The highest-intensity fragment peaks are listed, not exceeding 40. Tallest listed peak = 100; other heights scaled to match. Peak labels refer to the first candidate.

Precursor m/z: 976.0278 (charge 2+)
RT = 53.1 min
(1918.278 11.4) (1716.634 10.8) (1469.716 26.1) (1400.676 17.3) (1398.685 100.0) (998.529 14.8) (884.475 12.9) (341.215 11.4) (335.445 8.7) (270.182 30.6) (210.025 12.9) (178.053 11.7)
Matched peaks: 884.475: y8; 998.529: y9 +N; 1398.685: y13; 1469.716: y14 +A; 270.182: b3 +VGL
Likeliest peptide: VGLVLAPSTDNPELEAAVR (0.90)
Calculated mass: 1950.0422 Da | Precursor error: -0.6 ppm | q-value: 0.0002 | Measured neutral mass: 1950.041 Da

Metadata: Peptides were generated by digestion with trypsin. Spectra were recorded on Q Exactive using HCD fragmentation.